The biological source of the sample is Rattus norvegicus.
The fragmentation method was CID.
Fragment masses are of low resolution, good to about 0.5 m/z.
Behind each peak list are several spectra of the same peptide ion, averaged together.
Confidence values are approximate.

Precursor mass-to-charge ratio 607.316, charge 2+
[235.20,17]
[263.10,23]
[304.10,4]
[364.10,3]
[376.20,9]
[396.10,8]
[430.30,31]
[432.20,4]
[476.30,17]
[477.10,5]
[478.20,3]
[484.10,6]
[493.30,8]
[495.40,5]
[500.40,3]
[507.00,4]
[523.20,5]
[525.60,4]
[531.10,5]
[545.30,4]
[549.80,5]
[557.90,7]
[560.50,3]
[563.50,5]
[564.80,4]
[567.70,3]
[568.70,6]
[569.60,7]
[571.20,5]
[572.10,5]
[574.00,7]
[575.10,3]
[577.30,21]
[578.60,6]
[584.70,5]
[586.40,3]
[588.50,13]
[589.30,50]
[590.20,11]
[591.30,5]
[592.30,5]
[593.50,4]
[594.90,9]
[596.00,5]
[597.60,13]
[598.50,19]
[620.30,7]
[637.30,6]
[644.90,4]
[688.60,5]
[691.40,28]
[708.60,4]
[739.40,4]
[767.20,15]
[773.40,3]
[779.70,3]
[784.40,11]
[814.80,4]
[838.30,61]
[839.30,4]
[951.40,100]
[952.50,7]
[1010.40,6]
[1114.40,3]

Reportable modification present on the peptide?
No, there is none to report.

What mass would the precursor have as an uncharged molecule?
1212.617 Da, which is the difference m/z − 1.00728 multiplied by 2.

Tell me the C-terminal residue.
Lysine, symbol K.

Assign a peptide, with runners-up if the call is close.
VYLFNFPEGK
Match probability: 99%
Also possible: none in contention

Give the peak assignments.
235.20 [a2] | 263.10 [b2] | 376.20 [b3] | 430.30 [y4] | 476.30 [y8++] | 523.20 [b4] | 577.30 [y5] | 598.50 [p-H2O++] | 620.30 [b5-NH3] | 637.30 [b5] | 691.40 [y6] | 784.40 [b6] | 838.30 [y7] | 839.30 [y7 isotope] | 951.40 [y8] | 952.50 [y8 isotope] | 1010.40 [b8]

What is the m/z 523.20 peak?
The signal at m/z 523.20 corresponds to b4, namely the first 4 residues (VYLF), charge 1+.

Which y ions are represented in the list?
y4, y5, y6, y7 and y8.

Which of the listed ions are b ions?
b2, b3, b4, b5, b6 and b8.

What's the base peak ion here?
m/z 951.40 = y8; the last 8 residues (LFNFPEGK), charge 1+.